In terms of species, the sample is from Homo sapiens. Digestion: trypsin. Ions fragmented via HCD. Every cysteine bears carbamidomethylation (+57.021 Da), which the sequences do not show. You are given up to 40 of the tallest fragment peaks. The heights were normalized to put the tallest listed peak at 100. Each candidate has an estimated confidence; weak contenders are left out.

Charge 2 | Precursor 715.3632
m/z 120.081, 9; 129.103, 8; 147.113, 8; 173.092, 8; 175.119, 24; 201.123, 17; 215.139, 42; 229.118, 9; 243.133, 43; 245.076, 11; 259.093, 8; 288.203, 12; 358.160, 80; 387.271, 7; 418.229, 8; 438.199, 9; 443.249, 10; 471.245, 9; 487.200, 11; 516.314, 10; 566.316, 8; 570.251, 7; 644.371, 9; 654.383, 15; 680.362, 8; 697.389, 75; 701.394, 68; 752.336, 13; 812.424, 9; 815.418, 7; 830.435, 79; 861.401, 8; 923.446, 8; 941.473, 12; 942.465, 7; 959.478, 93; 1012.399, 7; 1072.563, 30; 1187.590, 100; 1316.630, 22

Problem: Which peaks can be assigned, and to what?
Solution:
m/z 175.12: y1
m/z 288.20: y2
m/z 387.27: y3
m/z 516.31: y4
m/z 644.37: y5
m/z 701.39: y6
m/z 830.44: y7
m/z 959.48: y8
m/z 1072.56: y9
m/z 1187.59: y10
m/z 1316.63: y11
m/z 243.13: b2
m/z 358.16: b3
m/z 471.25: b4
m/z 812.42: y7-H2O
m/z 941.47: y8-H2O
m/z 215.14: a2
m/z 443.25: a4
m/z 201.12: int. DL-CO
m/z 229.12: int. DL
m/z 245.08: int. ED
m/z 259.09: int. EE
m/z 487.20: int. EDLE

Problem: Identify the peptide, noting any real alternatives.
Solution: IEDLEEGQQ(deam)VIR (confidence 95%); else IEDLEEGQ(deam)QVIR (confidence 5%)

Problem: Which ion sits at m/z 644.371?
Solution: m/z 644.371 is identified as y5, representing the last 5 residues (QQVIR), charge 1+.

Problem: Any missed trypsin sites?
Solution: There are none.

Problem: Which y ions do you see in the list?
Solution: y1, y2, y3, y4, y5, y6, y7, y8, y9, y10 and y11.

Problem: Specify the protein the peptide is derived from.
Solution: Cytoskeleton-associated protein 5 (CKAP5, Q14008), residues 1655 to 1666.